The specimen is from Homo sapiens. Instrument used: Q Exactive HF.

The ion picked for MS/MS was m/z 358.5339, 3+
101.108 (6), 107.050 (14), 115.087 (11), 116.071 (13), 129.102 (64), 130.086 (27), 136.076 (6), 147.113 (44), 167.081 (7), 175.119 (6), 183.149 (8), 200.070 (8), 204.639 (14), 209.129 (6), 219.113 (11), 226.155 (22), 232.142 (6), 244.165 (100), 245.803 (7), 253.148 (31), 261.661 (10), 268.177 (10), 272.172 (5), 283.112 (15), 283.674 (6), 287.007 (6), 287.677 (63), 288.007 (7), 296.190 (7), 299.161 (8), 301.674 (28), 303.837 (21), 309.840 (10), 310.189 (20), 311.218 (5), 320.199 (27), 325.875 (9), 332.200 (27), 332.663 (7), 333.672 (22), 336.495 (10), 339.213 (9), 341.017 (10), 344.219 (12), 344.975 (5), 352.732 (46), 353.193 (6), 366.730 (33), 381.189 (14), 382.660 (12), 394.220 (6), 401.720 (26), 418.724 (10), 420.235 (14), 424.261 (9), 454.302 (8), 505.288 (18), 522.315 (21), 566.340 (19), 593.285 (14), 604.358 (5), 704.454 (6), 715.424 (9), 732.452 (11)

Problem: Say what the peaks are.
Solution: y1 +K at 147.113; y2 +P at 244.165; y4 +PL at 454.302; y1-H2O at 129.102; y1-NH3 at 130.086; y2-H2O at 226.155; y8-H3PO4^2 at 424.261; b2-NH3 at 268.177; b3-NH3 at 339.213; b5-H3PO4 at 522.315; b5-H3PO4^2 at 261.661; b6-H3PO4^2 at 310.189; b7-H3PO4 at 732.452; b7-H3PO4^2 at 366.730; a1 at 101.108; p-H3PO4^3 at 325.875

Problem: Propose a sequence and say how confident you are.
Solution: {"KRAPS(+79.97)PLPK": 0.99}

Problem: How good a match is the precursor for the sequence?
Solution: By calculation the m/z is 358.5338, which means an error of +0.4 ppm.

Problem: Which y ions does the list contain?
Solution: y1, y2 and y4.

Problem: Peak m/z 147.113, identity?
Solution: It is y1 at m/z 147.113: the last residue (K), charge 1+.

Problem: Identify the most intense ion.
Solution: Identity of m/z 244.165: y2 - the last 2 residues (PK), charge 1+.